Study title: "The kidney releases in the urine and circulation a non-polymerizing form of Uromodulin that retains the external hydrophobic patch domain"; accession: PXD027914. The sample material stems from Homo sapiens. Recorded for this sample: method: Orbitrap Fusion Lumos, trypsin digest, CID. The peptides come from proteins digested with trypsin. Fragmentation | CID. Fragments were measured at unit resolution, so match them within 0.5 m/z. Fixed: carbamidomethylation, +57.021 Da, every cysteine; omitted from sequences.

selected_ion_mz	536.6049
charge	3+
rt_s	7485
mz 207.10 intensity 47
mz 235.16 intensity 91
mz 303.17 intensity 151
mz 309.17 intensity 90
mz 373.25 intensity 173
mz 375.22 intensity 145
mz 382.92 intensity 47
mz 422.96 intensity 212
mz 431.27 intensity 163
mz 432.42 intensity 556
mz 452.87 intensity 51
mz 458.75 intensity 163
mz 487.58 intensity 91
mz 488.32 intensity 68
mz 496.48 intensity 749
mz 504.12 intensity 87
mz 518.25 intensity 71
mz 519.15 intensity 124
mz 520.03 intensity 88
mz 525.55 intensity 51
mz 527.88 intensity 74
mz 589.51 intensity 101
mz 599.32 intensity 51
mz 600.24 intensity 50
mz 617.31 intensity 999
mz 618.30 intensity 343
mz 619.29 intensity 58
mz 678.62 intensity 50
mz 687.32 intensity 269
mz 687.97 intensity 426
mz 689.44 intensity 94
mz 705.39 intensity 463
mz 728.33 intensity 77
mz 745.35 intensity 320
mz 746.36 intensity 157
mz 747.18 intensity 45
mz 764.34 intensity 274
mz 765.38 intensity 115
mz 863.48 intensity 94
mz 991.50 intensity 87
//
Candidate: FSPADVFVQWQQR (confident)
Modifications: none
Precursor mass error: +2.3 ppm
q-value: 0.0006
Measured neutral mass: 1606.793 Da
Cleavage: one end was not made by the enzyme
Assigned peaks:
617.31: y4 or b6
496.48: y7++ or b9++
432.42: b8++
745.35: y5
764.34: b7
687.32: y11++
422.96: y6++
373.25: y5++
431.27: y3
303.17: y2
375.22: a4
765.38: b7 iso1
589.51: b10++
863.48: b8
235.16: b2
309.17: b6++ or y4++
991.50: y7 or b9
728.33: y5-NH3
518.25: b5
382.92: b7++
207.10: a2